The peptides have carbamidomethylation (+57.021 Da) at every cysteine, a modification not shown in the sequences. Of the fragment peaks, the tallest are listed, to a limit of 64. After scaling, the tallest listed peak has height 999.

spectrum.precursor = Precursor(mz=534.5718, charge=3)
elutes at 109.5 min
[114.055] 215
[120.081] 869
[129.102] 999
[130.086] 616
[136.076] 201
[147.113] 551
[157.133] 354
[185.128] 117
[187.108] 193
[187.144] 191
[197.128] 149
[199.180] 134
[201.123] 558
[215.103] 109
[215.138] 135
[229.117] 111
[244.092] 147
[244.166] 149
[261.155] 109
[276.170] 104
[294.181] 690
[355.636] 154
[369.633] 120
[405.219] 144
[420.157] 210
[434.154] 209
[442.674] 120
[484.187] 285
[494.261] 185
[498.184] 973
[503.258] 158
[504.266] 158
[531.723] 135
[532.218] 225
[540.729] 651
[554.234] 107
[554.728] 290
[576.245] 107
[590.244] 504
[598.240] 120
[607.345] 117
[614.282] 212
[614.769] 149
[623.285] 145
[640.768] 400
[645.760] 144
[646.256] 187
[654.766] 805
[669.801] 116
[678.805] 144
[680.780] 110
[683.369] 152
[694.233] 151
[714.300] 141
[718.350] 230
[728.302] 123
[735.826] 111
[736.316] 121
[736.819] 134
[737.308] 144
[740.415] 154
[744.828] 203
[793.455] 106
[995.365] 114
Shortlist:
#1 ADQLT[+79.9663]EEQIAEFK	weak
Ions assigned:
[114.055] 215 = none
[120.081] 869 = immonium F
[129.102] 999 = y1-H2O
[130.086] 616 = y1-NH3
[136.076] 201 = none
[147.113] 551 = y1
[157.133] 354 = none
[185.128] 117 = none
[187.108] 193 = none
[187.144] 191 = none
[197.128] 149 = none
[199.180] 134 = none
[201.123] 558 = none
[215.103] 109 = none
[215.138] 135 = none
[229.117] 111 = none
[244.092] 147 = none
[244.166] 149 = none
[261.155] 109 = none
[276.170] 104 = y2-H2O
[294.181] 690 = y2
[355.636] 154 = none
[369.633] 120 = none
[405.219] 144 = none
[420.157] 210 = none
[434.154] 209 = none
[442.674] 120 = none
[484.187] 285 = none
[494.261] 185 = y4
[498.184] 973 = none
[503.258] 158 = none
[504.266] 158 = none
[531.723] 135 = none
[532.218] 225 = none
[540.729] 651 = none
[554.234] 107 = none
[554.728] 290 = none
[576.245] 107 = none
[590.244] 504 = none
[598.240] 120 = none
[607.345] 117 = y5
[614.282] 212 = none
[614.769] 149 = none
[623.285] 145 = none
[640.768] 400 = none
[645.760] 144 = none
[646.256] 187 = none
[654.766] 805 = none
[669.801] 116 = none
[678.805] 144 = none
[680.780] 110 = none
[683.369] 152 = none
[694.233] 151 = none
[714.300] 141 = none
[718.350] 230 = none
[728.302] 123 = none
[735.826] 111 = none
[736.316] 121 = none
[736.819] 134 = none
[737.308] 144 = none
[740.415] 154 = none
[744.828] 203 = none
[793.455] 106 = none
[995.365] 114 = b8

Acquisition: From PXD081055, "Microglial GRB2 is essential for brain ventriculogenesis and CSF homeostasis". The sample was sourced from Mus musculus. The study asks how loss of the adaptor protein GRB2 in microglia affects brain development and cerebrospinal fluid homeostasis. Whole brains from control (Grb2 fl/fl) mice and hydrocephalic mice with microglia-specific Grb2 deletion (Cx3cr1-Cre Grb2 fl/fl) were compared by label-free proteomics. The sample: material: whole brain; genotype: microglia-specific Grb2 knockout (Cx3cr1-Cre Grb2 fl/fl); health: hydrocephalus. Proteins were proteolysed with trypsin. The peptide ions were fragmented by HCD; the mass spectrometer was Q Exactive Plus.